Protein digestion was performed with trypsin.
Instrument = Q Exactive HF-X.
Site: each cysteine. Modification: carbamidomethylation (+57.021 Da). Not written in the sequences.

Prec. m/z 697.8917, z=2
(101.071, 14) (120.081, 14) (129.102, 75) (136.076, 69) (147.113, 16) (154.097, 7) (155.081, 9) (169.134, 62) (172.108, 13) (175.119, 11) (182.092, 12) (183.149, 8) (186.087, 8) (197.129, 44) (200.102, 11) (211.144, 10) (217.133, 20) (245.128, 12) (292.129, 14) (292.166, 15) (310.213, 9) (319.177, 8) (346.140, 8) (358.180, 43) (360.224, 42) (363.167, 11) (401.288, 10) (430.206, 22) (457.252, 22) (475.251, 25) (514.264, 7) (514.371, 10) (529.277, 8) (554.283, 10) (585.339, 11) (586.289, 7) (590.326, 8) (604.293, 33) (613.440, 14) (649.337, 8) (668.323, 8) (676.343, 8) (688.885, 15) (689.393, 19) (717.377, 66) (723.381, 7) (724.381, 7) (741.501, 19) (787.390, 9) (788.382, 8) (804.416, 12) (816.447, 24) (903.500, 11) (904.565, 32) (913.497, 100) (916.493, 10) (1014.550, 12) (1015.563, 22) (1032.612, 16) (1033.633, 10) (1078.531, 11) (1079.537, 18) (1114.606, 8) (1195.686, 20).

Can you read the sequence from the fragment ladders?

The neutral mass of the precursor (m/z 697.8917, 2+) is 1393.769 Da.

The y series is read from the C-terminus and starts from water plus a proton (19.018):
y1 175.119: +156.101 = R
y3 401.288: +226.169 = perhaps L/I + L/I
y4 514.371: +113.083 = L/I
y5 613.440: +99.069 = V
y6 741.501: +128.061 = Q
y7 904.565: +163.064 = Y
y8 1032.612: +128.047 = Q
y9 1195.686: +163.074 = Y
From the final y ion to the whole peptide (MH+): 199.09 = a gap consistent with A + Q

Reading from the N-terminal end, the b series starts at a proton (1.007):
b2 200.102: +199.095 = a gap consistent with A + Q
b3 363.167: +163.065 = Y

Combined: {199.095}YQYQVL{226.169}R. These steps give only the mass of each gap. Leu and Ile weigh the same, so both are written L.

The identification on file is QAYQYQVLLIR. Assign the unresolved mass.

QA accounts for the 199.095 gap (calc. 199.096).
LI accounts for the 226.169 gap (calc. 226.168).
Whole peptide: calculated 1393.772 Da, measured 1393.769.

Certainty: very high
Annotation: 175.12 is y1 | 401.29 is y3 | 514.37 is y4 | 613.44 is y5 | 741.50 is y6 | 904.57 is y7 | 1032.61 is y8 | 1195.69 is y9 | 200.10 is b2 | 363.17 is b3 | 182.09 is b2-H2O | 346.14 is b3-NH3 | 101.07 is a1 | 172.11 is a2 | 688.89 is precursor-H2O^2+ | 136.08 is immonium Y | 689.39 is precursor-H2O^2+ isotope